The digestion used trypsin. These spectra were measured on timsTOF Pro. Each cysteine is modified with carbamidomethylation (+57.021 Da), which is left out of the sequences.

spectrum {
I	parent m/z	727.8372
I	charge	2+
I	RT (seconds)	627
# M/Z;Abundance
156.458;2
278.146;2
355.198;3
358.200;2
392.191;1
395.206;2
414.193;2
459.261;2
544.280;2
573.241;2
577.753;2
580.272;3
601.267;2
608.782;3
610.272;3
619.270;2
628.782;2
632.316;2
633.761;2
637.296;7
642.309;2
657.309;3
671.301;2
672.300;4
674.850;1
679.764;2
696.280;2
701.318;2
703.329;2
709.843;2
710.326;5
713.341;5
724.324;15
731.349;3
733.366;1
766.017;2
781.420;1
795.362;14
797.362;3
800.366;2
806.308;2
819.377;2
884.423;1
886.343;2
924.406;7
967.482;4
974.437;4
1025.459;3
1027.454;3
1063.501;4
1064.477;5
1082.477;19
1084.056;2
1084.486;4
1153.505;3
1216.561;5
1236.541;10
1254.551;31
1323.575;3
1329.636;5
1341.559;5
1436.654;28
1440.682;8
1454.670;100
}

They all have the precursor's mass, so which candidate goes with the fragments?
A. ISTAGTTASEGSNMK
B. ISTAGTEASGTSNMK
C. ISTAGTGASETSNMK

ISTAGTEASGTSNMK, candidate B.

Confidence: near certain, 99%
Ion assignments:
* 355.198 = b4-H2O
* 392.191 = y3
* 580.272 = y5
* 619.270 = y13-NH3^2
* 637.296 = y6
* 642.309 = b7-H2O
* 671.301 = y14^2
* 713.341 = b8-H2O
* 724.324 = y7
* 731.349 = b8
* 795.362 = y8
* 800.366 = b9-H2O
* 924.406 = y9
* 1025.459 = y10
* 1063.501 = b12
* 1064.477 = y11-H2O
* 1082.477 = y11
* 1153.505 = y12
* 1236.541 = y13-H2O
* 1254.551 = y13
* 1323.575 = y14-H2O
* 1454.670 = precursor